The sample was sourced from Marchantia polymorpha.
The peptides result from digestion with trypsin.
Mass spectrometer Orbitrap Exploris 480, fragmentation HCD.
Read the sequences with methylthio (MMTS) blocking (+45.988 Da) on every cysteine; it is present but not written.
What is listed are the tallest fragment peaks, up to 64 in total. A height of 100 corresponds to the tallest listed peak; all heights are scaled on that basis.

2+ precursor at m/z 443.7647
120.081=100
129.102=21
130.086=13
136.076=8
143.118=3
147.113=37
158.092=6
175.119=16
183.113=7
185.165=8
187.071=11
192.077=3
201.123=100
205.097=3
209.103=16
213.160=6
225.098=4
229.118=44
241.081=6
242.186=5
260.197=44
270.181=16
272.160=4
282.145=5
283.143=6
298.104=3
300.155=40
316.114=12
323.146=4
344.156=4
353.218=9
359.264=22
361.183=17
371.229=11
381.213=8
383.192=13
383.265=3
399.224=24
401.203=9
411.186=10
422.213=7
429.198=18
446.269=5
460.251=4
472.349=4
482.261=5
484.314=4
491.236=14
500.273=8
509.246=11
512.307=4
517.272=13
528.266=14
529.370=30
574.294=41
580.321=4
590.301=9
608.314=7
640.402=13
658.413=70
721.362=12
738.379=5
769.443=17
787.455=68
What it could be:
* VEEGLVIK	99%
Modifications: none
Monoisotopic mass: 885.5171 Da
Intensity explained: 62%
Bonds covered: 7 of 7
Protein match: Lipoyl-binding domain-containing protein (AXG93_2210s1080, A0A176VWN7)
Protein positions: 224-231
Protein's organism: Marchantia polymorpha
Neutral mass: 885.515 Da
Residues whose order the peaks leave open: none
Labelled peaks:
m/z 129.102: y1-H2O
m/z 130.086: y1-NH3
m/z 147.113: y1
m/z 185.165: internal LV-CO
m/z 187.071: internal EG
m/z 201.123: a2
m/z 213.160: internal LV
m/z 229.118: b2
m/z 242.186: y2-H2O
m/z 260.197: y2
m/z 270.181: internal GLV
m/z 282.145: internal EGL-H2O
m/z 298.104: internal EEG-H2O
m/z 300.155: internal EGL
m/z 316.114: internal EEG
m/z 359.264: y3
m/z 383.265: internal GLVI
m/z 399.224: internal EGLV
m/z 429.198: internal EEGL
m/z 472.349: y4
m/z 500.273: a5
m/z 528.266: b5
m/z 529.370: y5
m/z 640.402: y6-H2O
m/z 658.413: y6
m/z 769.443: y7-H2O
m/z 787.455: y7